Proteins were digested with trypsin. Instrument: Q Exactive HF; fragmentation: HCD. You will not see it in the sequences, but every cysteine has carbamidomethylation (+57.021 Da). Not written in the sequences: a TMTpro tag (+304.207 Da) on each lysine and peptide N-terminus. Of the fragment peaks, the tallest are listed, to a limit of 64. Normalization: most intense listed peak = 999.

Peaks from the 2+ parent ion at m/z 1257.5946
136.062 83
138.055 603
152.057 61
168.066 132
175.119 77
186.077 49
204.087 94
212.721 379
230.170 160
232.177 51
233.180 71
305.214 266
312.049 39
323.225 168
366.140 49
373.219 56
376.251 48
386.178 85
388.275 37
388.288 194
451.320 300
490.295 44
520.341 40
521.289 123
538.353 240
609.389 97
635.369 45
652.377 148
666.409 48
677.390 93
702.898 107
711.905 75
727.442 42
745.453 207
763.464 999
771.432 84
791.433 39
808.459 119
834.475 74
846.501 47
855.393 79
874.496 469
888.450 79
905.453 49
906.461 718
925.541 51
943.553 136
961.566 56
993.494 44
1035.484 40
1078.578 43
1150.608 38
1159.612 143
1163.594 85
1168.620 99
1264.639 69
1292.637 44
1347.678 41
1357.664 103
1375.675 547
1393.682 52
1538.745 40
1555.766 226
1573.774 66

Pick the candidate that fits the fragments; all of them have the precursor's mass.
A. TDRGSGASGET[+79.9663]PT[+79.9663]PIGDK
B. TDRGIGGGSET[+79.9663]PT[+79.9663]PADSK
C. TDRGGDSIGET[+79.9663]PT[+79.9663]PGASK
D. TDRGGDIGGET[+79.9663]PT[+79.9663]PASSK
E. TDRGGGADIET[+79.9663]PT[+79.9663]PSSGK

The answer is C, TDRGGDSIGET[+79.9663]PT[+79.9663]PGASK. Compare the matched b and y ions: 3 for A, 4 for B, 12 for C, 6 for D and 4 for E.

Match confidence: almost certain
Ions assigned: 451.320 y1, 538.353 y2, 609.389 y3, 666.409 y4, 763.464 y5, 521.289 b2, 677.390 b3, 791.433 b5, 906.461 b6, 993.494 b7, 1163.594 b9, 1292.637 b10, 520.341 y2-18, 745.453 y5-18, 846.501 y6-98, 943.553 y7-98, 888.450 b6-18, 1375.675 b11-98, 1264.639 a10, 386.178 int(DRGG), 305.214 intact tag